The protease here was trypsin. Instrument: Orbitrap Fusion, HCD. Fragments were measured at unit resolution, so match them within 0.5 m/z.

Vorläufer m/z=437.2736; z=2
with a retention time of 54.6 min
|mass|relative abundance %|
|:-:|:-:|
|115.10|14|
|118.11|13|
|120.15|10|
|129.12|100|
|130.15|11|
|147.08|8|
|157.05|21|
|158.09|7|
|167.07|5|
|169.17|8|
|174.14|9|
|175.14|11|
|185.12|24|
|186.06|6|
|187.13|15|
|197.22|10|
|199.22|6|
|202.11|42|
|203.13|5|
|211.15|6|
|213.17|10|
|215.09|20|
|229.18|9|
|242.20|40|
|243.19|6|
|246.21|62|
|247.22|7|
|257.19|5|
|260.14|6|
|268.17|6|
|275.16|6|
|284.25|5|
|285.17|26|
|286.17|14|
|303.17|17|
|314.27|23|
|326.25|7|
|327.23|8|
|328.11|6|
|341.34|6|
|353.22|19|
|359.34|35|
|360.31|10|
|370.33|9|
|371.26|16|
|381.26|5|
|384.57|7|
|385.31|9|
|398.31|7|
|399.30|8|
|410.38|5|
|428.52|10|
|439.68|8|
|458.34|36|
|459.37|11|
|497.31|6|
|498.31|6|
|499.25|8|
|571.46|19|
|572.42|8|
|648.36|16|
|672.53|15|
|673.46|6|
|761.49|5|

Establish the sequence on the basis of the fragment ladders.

The precursor at m/z 437.2736 with charge 2+ has a neutral mass of 872.533 Da.

y ladder from the C-terminus, baseline water + proton = 19.018:
y1 118.11: +99.09 = V
y2 246.21: +128.10 = K/Q
y3 359.34: +113.13 = L/I
y4 458.34: +99.00 = V
y5 571.46: +113.12 = L/I
y6 672.53: +101.07 = T
From the last y ion to the intact peptide (MH+): 201.01 = possibly N + S

Take a proton (1.007) as the start and read the b series from the N-terminus:
b2 202.11: +201.10 = possibly N + S
b3 303.17: +101.06 = T

Putting the steps together: [201.10]TLVL(K/Q)V. This is not a full sequence. Read L as L or I.

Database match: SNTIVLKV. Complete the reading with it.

201.10 = SN (calculated 201.075)
Total: 872.533 Da calculated, 872.533 Da from the precursor.

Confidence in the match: 99%
What each peak is: 118.11 [y1] | 246.21 [y2] | 359.34 [y3] | 458.34 [y4] | 571.46 [y5] | 672.53 [y6] | 202.11 [b2] | 303.17 [b3] | 229.18 [y2-17] | 341.34 [y3-18] | 185.12 [b2-17] | 285.17 [b3-18] | 398.31 [b4-18] | 399.30 [b4-17] | 497.31 [b5-18] | 498.31 [b5-17] | 174.14 [a2] | 275.16 [a3] | 428.52 [precursor-18^2] | 360.31 [y3+i] | 459.37 [y4+i] | 572.42 [y5+i] | 673.46 [y6+i]